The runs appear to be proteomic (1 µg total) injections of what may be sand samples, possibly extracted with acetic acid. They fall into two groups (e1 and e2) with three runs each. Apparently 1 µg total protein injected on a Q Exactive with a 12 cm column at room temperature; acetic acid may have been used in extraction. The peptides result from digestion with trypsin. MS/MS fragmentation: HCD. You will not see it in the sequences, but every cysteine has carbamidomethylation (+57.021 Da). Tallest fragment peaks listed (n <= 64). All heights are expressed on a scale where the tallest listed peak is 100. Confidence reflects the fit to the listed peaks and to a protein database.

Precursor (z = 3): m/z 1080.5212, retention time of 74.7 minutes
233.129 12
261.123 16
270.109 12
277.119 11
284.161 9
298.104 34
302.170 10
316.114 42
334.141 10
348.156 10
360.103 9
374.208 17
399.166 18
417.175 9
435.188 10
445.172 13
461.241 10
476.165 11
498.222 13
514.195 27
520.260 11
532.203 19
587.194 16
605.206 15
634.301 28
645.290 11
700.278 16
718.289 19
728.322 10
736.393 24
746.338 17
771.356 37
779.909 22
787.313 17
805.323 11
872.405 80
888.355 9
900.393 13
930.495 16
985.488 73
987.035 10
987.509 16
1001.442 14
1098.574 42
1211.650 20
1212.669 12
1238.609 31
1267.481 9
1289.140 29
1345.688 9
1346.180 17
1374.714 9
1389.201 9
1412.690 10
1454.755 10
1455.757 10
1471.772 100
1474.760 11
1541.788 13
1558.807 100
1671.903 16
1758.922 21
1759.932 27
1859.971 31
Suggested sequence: EGEFSLTGSDDEITSISPYLIITHNCNVK (99%)
Elemental formula: C140H219N35O51S
Theoretical neutral mass: 3238.5340 Da
Precursor mass error: +2.4 ppm
Bonds covered: 19 of 28
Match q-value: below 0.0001
Observed mass: 3238.542 Da
Identified fragments:
233.129 → internal-PY-CO
261.123 → internal-PY
277.119 → internal-EF
284.161 → internal-SLT-H2O
298.104 → b3-H2O
302.170 → internal-SLT
316.114 → b3
334.141 → internal-GEF
348.156 → internal-SPY
360.103 → internal-DDE
374.208 → internal-PYL
445.172 → b4-H2O
461.241 → internal-ISPY
520.260 → y4
532.203 → b5-H2O
634.301 → y5
645.290 → b6-H2O
736.393 → y12++
746.338 → b7-H2O
771.356 → y6
779.909 → y13++
872.405 → y7
930.495 → y16++
985.488 → y8
987.035 → y17++
1098.574 → y9
1211.650 → y10
1238.609 → y22++
1267.481 → b12
1289.140 → y23++
1345.688 → y24++
1346.180 → y24++ isotope
1374.714 → y11
1389.201 → y25++
1454.755 → y12-NH3
1455.757 → y12-NH3 isotope
1471.772 → y12
1541.788 → y13-NH3
1558.807 → y13
1671.903 → y14
1758.922 → y15
1759.932 → y15 isotope
1859.971 → y16